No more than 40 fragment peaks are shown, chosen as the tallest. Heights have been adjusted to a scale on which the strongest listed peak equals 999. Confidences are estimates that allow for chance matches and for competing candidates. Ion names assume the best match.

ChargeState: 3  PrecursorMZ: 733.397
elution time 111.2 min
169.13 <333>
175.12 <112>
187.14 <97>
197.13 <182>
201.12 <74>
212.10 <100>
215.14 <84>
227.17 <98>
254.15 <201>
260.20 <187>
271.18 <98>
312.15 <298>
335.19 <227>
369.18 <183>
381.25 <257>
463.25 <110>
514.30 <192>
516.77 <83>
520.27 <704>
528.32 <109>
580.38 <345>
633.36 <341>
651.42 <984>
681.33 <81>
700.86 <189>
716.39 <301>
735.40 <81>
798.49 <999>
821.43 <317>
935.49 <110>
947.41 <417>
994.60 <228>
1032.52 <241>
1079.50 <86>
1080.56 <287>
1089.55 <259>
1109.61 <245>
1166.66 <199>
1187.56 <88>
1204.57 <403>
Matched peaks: [(169.13, "internal PV-CO"), (187.14, "internal TI-CO"), (197.13, "internal PV"), (212.10, "internal PN"), (215.14, "internal TI"), (254.15, "b3-NH3"), (271.18, "b3"), (312.15, "internal PVD"), (335.19, "y3"), (369.18, "internal PVDG"), (381.25, "internal APVL"), (463.25, "y5"), (516.77, "y11^2"), (520.27, "y6"), (528.32, "internal PVLAF"), (580.38, "b6"), (633.36, "y7"), (651.42, "b7"), (700.86, "y15^2"), (716.39, "y8-H2O"), (798.49, "b8"), (821.43, "y9"), (935.49, "y10"), (994.60, "b10"), (1032.52, "y11"), (1089.55, "y12"), (1166.66, "b12"), (1187.56, "y13-NH3"), (1204.57, "y13")]
Proposed peptide: KAAPVLAFPVDGPNSTIGGASTK
Match confidence: very strong, 99%
Close rivals: n/a
PTMs: none
Monoisotopic mass: 2197.1743 Da
Explained intensity: 81%
Cleavages seen: 13 of 22
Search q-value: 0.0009
Protein: Protein PAL1 (PAL1, Q05518)
Precursor neutral mass: 2197.169 Da

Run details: The sample is from Saccharomyces cerevisiae. Sample details: material: whole cell lysate, affinity pulldown eluate; medium: YPD; time: mid-exponential phase. Proteins were digested with trypsin. Instrument = Q Exactive.